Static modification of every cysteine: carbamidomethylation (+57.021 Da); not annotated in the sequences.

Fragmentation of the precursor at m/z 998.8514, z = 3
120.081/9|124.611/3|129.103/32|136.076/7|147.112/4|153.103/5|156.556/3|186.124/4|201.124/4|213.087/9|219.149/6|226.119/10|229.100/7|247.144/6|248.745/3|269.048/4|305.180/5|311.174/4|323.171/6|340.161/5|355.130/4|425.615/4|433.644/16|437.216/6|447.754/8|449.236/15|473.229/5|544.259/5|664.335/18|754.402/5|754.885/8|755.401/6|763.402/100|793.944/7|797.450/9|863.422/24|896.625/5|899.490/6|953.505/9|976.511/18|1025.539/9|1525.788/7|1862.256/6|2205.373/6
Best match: KIQENALPMMLAEPPQNLIAQSQSGTGK (90%)
Modifications: none | Explained intensity: 69% | From protein: ATP-dependent RNA helicase DDX19A (DDX19A, Q9NUU7) | Protein's organism: Homo sapiens | Order not shown by the fragments: K1-L7, M10-E13, P14-L18, A20-Q21, S22-Q23, S24-G25, T26-G27
Assignments: y1 +K (147.112) | y3 +TG (305.180) | y5 +SG (449.236) | y7 +SQ (664.335) | y9 +AQ (863.422) | y10 +I (976.511) | y15 (1525.788) | y15++ (763.402) | b7 (797.450) | b8++ +P (447.754) | b9 +M (1025.539) | y1-H2O (129.103) | y2-H2O (186.124) | y15-H2O++ (754.402) | y15-NH3++ (754.885) | internal PQ (226.119) | internal PM (229.100) | internal PPQ (323.171) | internal PQN (340.161) | internal PPQN (437.216) | internal PMMLA (544.259)

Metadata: Origin (species): Homo sapiens. Method used for fragmentation: HCD.